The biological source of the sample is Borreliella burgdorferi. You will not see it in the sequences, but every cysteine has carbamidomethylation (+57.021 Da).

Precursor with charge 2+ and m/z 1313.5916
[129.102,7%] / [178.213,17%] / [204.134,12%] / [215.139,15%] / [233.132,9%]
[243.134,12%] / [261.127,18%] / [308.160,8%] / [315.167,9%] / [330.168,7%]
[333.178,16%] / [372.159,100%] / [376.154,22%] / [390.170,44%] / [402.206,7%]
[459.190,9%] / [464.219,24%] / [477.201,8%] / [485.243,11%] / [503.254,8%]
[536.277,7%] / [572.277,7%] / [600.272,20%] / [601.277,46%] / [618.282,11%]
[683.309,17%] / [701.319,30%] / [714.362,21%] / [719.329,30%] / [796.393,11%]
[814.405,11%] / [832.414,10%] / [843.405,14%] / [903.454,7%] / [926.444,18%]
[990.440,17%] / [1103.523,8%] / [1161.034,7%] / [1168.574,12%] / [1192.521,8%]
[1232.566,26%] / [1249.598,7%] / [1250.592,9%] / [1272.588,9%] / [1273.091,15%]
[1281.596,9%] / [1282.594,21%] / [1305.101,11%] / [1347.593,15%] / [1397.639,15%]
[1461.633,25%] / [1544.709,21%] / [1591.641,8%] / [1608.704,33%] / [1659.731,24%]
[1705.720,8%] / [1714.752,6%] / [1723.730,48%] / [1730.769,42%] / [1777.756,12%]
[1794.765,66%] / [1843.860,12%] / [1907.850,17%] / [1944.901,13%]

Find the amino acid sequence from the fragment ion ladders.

Precursor neutral mass is 2625.169 Da (m/z 1313.5916, charge state 2+).

Start at 19.018 (water plus a proton) and follow the y series from the C-terminus:
y2 204.134: +185.116 = tentatively G + K, order unknown
y3 333.178: +129.044 = E
y4 464.219: +131.041 = M
y5 601.277: +137.058 = H
y6 714.362: +113.085 = L/I
y7 843.405: +129.043 = E
y8 990.440: +147.035 = M(+15.99)
y9 1103.523: +113.083 = L/I
y10 1232.566: +129.043 = E
y11 1347.593: +115.027 = D
y12 1461.633: +114.040 = N
y13 1608.704: +147.071 = F
y14 1723.730: +115.026 = D
y15 1794.765: +71.035 = A
y16 1907.850: +113.085 = L/I
Delta mass, final y ion to intact peptide (MH+): 718.33 = a stretch of undetermined residues

b series (read from the N-terminus; start 1.007, a proton):
b2 243.134: +242.127 = tentatively E + L/I, or K + N, order unknown
b3 390.170: +147.036 = M(+15.99)
b4 503.254: +113.084 = L/I
b5 618.282: +115.028 = D
b6 719.329: +101.047 = T
b7 832.414: +113.085 = L/I
b8 903.454: +71.040 = A

What the steps support is <242.127>M[+15.9949]LDTLADFNDELM[+15.9949]ELHME<185.116>; they leave the rest open. Leu and Ile weigh the same, so both are written L.

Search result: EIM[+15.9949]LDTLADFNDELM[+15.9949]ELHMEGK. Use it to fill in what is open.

Gap 242.127 -> EI (242.127)
Gap 185.116 -> GK (185.116)
Whole peptide: calculated 2625.165 Da, measured 2625.169.

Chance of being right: 0.99
Marked peaks:
mz,ion
204.134,y2+
333.178,y3+
464.219,y4+
601.277,y5+
714.362,y6+
843.405,y7+
990.440,y8+
1103.523,y9+
1232.566,y10+
1347.593,y11+
1461.633,y12+
1608.704,y13+
1723.730,y14+
1794.765,y15+
1907.850,y16+
1192.521,y20++
243.134,b2+
390.170,b3+
503.254,b4+
618.282,b5+
719.329,b6+
832.414,b7+
903.454,b8+
129.102,y1-H2O+
315.167,y3-H2O+
926.444,y8-CH4SO+
1168.574,y10-CH4SO+
1397.639,y12-CH4SO+
1544.709,y13-CH4SO+
1659.731,y14-CH4SO+
1705.720,y14-H2O+
1730.769,y15-CH4SO+
1777.756,y15-NH3+
1843.860,y16-CH4SO+
1944.901,y17-CH4SO+
372.159,b3-H2O+
485.243,b4-H2O+
600.272,b5-H2O+
701.319,b6-H2O+
814.405,b7-H2O+
215.139,a2+
1281.596,parent-CH4SO++
233.132,internal IM[+15.9949]-CO
261.127,internal IM[+15.9949]
330.168,internal LDT
376.154,internal M[+15.9949]LD
477.201,internal M[+15.9949]LDT